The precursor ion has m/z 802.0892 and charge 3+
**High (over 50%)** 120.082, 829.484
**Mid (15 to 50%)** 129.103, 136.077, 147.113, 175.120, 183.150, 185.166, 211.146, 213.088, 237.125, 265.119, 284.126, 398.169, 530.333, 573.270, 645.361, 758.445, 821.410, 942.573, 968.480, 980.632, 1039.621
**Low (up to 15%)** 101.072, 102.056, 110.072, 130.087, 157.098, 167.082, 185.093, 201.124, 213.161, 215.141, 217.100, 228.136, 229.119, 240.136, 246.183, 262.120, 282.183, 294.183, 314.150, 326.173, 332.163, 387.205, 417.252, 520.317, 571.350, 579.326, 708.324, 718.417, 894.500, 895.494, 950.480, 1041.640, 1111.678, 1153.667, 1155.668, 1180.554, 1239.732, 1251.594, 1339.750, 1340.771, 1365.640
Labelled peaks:
102.056 E immonium
120.082 F immonium
136.077 Y immonium
175.120 y1
183.150 int(PL-CO)
185.093 int(PD-CO)
201.124 int(LD-CO)
211.146 int(PL)
213.088 int(PD)
229.119 int(LD)
282.183 int(PLA)
284.126 int(PDA)
398.169 int(PDAN)
417.252 y3
520.317 y9++
530.333 y4
645.361 y5
708.324 b6
758.445 y6
821.410 b7
829.484 y7
942.573 y8
968.480 b8
1039.621 y9
1153.667 y10
1180.554 b10
1251.594 b11
1365.640 b12
Peptide candidates:
1. KASYEELFPDANPLALDLLER (0.99)
Chemical formula: C109H170N26O35; Backbone bonds with an ion: 13 of 20; Organism: Candida albicans

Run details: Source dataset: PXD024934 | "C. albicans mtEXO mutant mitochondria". Biological source: Candida albicans. Conditions of this sample: material: isolated mitochondria; extract: FASP trypsin digest. The proteins underwent trypsin digestion. Mass spectrometer LTQ Orbitrap Elite, fragmentation HCD.